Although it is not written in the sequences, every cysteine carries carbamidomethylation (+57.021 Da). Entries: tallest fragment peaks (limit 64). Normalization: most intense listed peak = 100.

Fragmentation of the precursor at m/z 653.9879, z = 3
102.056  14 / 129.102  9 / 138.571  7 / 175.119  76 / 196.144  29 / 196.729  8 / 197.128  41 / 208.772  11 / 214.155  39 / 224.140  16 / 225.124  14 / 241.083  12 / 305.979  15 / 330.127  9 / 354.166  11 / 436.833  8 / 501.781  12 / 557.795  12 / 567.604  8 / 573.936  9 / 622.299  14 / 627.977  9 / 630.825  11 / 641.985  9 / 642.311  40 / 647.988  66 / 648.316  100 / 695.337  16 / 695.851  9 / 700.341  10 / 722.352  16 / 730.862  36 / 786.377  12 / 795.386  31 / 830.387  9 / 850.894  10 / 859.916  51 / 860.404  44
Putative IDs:
1) QLEEAEEEATRANASRR, fairly high
Calculated monoisotopic mass: 1958.9406 Da | Precursor error: +0.7 ppm | Matched intensity: 65% | Bond coverage: 7 of 16 | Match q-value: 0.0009 | Protein: Myosin-10 (MYH10, P35580) | Residues: 1885-1901 | Organism: Homo sapiens
Ions assigned: 102.056 imm(E) | 175.119 y1 | 214.155 a2 | 224.140 b2-H2O | 225.124 b2-NH3 | 330.127 internal EEA | 354.166 b3-NH3 | 501.781 y9^2 | 557.795 y10-NH3^2 | 630.825 y11^2 | 647.988 p-H2O^3 | 648.316 p-NH3^3 | 695.337 y12^2 | 722.352 y13-NH3^2 | 730.862 y13^2 | 786.377 y14-H2O^2 | 795.386 y14^2 | 850.894 y15-H2O^2 | 859.916 y15^2

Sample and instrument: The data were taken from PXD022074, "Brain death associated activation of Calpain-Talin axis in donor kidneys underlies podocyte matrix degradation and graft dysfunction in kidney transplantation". The sample was sourced from Homo sapiens. Sample details: run type: fraction series; material: kidney cortex biopsy, pooled; fraction: gel slice 05. The protease here was trypsin. Instrument for these spectra: Q Exactive HF.